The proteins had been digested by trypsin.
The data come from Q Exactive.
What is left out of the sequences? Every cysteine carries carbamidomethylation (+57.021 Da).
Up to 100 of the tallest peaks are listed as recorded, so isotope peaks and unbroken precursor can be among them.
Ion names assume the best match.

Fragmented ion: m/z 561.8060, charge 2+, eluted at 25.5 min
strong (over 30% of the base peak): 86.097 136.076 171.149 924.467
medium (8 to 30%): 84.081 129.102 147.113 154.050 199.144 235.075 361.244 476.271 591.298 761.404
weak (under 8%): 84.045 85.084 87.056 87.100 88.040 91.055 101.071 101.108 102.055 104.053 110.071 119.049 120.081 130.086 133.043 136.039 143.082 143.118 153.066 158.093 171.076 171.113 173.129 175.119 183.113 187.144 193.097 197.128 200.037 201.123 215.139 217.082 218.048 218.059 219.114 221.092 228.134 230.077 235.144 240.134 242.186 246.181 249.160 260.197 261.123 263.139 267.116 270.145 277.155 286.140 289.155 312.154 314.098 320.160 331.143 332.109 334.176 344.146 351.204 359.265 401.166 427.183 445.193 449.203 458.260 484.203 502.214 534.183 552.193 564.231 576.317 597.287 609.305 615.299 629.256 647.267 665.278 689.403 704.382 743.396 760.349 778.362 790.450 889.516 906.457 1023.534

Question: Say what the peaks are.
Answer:
y1 +K 147.11
y2 +L 260.20
y3 +T 361.24
y4 +D 476.27
y5 +D 591.30
y6 +I 704.38
y7 +G 761.40
y8 +Y 924.47
y9 +V 1023.53
b2 +VV 199.14
y1-18 129.10
y1-17 130.09
y2-18 242.19
y4-18 458.26
y7-18 743.40
y8-18 906.46
a2 171.15
internal GI-28 143.12
internal GI 171.11
internal TL-28 187.14
internal YG-28 193.10
internal TL-18 197.13
internal TL 215.14
internal DT 217.08
internal YG 221.09
internal VY-28 235.14
internal VY 263.14
internal GID 286.14
internal DDT-18 314.10
internal VYG 320.16
internal DDT 332.11
internal YGI 334.18
internal IDD 344.15
internal GIDD 401.17
internal IDDT 445.19
internal YGID 449.20
imm K-17 84.08
imm L/I 86.10
imm D 88.04
imm K 101.11
imm Y 136.08
imm K-17 M+1 85.08
imm L/I M+1 87.10

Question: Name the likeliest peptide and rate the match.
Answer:
#1 VVYGIDDTLK (99%)

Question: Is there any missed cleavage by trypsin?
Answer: Missed sites: 0.

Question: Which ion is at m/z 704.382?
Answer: That peak, m/z 704.382, is y6: the last 6 residues (IDDTLK), charge 1+.

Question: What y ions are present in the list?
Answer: y1, y2, y3, y4, y5, y6, y7, y8 and y9.